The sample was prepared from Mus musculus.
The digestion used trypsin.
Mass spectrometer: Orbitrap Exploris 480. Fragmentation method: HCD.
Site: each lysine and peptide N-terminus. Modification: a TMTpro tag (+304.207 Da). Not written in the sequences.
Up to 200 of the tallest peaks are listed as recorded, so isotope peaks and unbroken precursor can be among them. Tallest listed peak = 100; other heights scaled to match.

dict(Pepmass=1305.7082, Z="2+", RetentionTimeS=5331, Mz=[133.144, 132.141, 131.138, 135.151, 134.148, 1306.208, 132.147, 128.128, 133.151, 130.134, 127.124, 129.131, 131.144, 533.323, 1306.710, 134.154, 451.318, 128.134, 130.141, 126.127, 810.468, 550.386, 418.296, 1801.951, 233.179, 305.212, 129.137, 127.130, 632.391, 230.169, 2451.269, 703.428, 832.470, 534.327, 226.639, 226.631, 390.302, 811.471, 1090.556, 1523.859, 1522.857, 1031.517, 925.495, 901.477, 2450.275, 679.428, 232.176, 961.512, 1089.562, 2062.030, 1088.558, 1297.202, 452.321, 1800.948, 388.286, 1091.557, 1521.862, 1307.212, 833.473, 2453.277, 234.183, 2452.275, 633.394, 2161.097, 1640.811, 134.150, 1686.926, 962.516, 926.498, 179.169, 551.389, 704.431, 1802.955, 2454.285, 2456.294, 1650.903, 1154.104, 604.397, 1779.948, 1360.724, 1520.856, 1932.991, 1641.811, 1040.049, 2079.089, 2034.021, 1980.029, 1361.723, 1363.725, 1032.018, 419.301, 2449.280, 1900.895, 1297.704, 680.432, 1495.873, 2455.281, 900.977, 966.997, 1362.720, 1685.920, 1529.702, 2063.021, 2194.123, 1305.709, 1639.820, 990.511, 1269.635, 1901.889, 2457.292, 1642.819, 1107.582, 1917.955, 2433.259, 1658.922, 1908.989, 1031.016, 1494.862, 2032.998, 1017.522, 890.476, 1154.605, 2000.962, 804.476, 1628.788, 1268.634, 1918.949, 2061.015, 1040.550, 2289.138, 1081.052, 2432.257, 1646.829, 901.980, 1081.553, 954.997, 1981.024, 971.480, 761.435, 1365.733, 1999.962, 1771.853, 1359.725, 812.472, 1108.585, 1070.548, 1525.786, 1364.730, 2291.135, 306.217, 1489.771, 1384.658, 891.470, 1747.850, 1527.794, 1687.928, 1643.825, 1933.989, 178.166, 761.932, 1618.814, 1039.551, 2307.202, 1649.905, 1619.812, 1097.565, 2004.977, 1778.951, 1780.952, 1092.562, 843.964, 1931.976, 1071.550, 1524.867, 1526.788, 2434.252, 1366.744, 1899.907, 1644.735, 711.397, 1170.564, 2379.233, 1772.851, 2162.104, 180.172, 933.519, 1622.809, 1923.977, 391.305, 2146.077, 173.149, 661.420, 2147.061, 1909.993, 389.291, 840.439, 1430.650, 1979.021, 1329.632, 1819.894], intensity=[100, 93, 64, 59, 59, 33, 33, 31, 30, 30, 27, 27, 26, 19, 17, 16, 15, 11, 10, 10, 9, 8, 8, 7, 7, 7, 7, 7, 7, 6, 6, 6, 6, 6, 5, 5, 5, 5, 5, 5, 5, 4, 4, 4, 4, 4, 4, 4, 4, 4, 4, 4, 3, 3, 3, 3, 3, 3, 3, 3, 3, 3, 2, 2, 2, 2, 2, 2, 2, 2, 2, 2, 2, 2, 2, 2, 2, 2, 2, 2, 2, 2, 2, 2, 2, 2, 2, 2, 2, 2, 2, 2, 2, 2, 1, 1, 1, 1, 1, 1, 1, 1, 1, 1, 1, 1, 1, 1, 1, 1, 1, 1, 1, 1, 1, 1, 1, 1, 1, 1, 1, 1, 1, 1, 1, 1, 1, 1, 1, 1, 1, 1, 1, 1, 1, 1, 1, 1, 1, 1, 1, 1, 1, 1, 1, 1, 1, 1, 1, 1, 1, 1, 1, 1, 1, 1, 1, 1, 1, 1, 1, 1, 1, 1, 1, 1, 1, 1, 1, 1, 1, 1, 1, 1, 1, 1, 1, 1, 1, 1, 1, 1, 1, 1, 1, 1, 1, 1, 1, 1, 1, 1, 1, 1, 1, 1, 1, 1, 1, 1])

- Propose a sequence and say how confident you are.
  - IDVAEEEKYDMEVK | near certain

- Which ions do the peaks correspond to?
  126.127 reporter; 127.124 reporter; 127.130 reporter; 128.128 reporter; 128.134 reporter; 129.131 reporter; 129.137 reporter; 130.134 reporter; 130.141 reporter; 131.138 reporter; 131.144 reporter; 132.141 reporter; 132.147 reporter; 133.144 reporter; 133.151 reporter; 134.148 reporter; 134.150 reporter; 134.154 reporter; 135.151 reporter; 305.212 tag ion; 306.217 tag ion iso1; 390.302 a1; 391.305 a1 iso1; 418.296 b1; 419.301 b1 iso1; 451.318 y1; 452.321 y1 iso1; 533.323 b2; 534.327 b2 iso1; 550.386 y2; 551.389 y2 iso1; 604.397 a3; 632.391 b3; 633.394 b3 iso1; 661.420 y3-H2O; 679.428 y3; 680.432 y3 iso1; 703.428 b4; 704.431 b4 iso1; 711.397 int. KYD; 804.476 a5; 810.468 y4; 811.471 y4 iso1; 812.472 y4 iso2; 832.470 b5; 833.473 b5 iso1; 840.439 int. EKYD; 900.977 b10^2+; 925.495 y5; 926.498 y5 iso1; 933.519 a6; 961.512 b6; 962.516 b6 iso1; 1031.016 b12^2+; 1039.551 y12^2+; 1040.049 y12^2+ iso1; 1040.550 y12^2+ iso2; 1070.548 y6-H2O; 1071.550 y6-H2O iso1; 1088.558 y6; 1089.562 y6 iso1; 1090.556 b7; 1091.557 b7 iso1; 1092.562 b7 iso2; 1297.202 p-NH3^2+; 1297.704 p-NH3^2+ iso1; 1305.709 p^2+; 1494.862 a8; 1495.873 a8 iso1; 1520.856 y7; 1521.862 y7 iso1; 1522.857 b8; 1523.859 b8 iso1; 1524.867 b8 iso2; 1649.905 y8; 1685.920 b9; 1686.926 b9 iso1; 1687.928 b9 iso2; 1778.951 y9; 1800.948 b10; 1931.976 b11; 1979.021 y11; 2061.015 b12